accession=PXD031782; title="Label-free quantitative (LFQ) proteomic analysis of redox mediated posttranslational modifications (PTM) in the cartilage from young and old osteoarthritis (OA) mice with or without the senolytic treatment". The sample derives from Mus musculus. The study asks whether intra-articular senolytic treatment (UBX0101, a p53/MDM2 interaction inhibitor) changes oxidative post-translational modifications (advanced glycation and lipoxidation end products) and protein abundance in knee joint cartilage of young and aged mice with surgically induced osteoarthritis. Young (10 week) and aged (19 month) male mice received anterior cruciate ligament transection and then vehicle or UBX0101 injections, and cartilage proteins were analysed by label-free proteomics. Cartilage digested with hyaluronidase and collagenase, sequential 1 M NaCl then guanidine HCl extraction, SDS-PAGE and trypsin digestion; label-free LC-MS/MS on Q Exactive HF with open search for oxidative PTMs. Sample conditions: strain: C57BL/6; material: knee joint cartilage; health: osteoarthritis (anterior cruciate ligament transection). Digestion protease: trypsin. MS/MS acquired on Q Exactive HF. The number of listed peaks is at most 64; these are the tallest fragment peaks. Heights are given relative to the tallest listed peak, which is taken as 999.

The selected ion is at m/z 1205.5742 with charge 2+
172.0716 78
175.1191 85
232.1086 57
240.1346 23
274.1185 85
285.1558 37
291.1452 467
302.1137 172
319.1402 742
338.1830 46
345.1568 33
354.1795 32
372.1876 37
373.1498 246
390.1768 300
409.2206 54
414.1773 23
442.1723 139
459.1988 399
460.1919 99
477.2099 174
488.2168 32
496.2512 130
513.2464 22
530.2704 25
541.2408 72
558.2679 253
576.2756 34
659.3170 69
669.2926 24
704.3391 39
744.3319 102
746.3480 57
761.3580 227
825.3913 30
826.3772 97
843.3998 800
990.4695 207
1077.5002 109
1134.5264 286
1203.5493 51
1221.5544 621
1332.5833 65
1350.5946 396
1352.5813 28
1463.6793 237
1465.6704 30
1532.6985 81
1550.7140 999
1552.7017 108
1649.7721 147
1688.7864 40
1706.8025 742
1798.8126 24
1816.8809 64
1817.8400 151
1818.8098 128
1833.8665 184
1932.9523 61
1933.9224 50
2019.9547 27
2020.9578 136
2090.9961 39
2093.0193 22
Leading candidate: (+57.02)-NFASVQGVSLESGSFPSYSAYR (confidence 85%)
Modified residues: carbamidomethylation on the N-terminus
Mass error: +4.2 ppm
Matched intensity: 87%
Cleavages seen: 21 of 21
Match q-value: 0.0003
Species: Mus musculus
Residues whose order the peaks leave open: none
Annotated peaks:
172.0716 78 b1
175.1191 85 y1
232.1086 57 unknown
240.1346 23 unknown
274.1185 85 unknown
285.1558 37 int VQG
291.1452 467 a2
302.1137 172 b2-17
319.1402 742 b2
338.1830 46 y2
345.1568 33 unknown
354.1795 32 unknown
372.1876 37 int SVQG
373.1498 246 b3-17
390.1768 300 b3
409.2206 54 y3
414.1773 23 unknown
442.1723 139 unknown
459.1988 399 b4-18
460.1919 99 unknown
477.2099 174 b4
488.2168 32 unknown
496.2512 130 y4
513.2464 22 unknown
530.2704 25 unknown
541.2408 72 unknown
558.2679 253 b5-18
576.2756 34 b5
659.3170 69 y5
669.2926 24 int PSYSAY
704.3391 39 b6
744.3319 102 b7-17
746.3480 57 y6
761.3580 227 b7
825.3913 30 y15(2+)
826.3772 97 y7-17
843.3998 800 y7
990.4695 207 y8
1077.5002 109 y9
1134.5264 286 y10
1203.5493 51 y11-18
1221.5544 621 y11
1332.5833 65 y12-18
1350.5946 396 y12
1352.5813 28 unknown
1463.6793 237 y13
1465.6704 30 unknown
1532.6985 81 y14-18
1550.7140 999 y14
1552.7017 108 unknown
1649.7721 147 y15
1688.7864 40 y16-18
1706.8025 742 y16
1798.8126 24 unknown
1816.8809 64 unknown
1817.8400 151 y17-17
1818.8098 128 unknown
1833.8665 184 unknown
1932.9523 61 unknown
1933.9224 50 y18
2019.9547 27 unknown
2020.9578 136 y19
2090.9961 39 unknown
2093.0193 22 unknown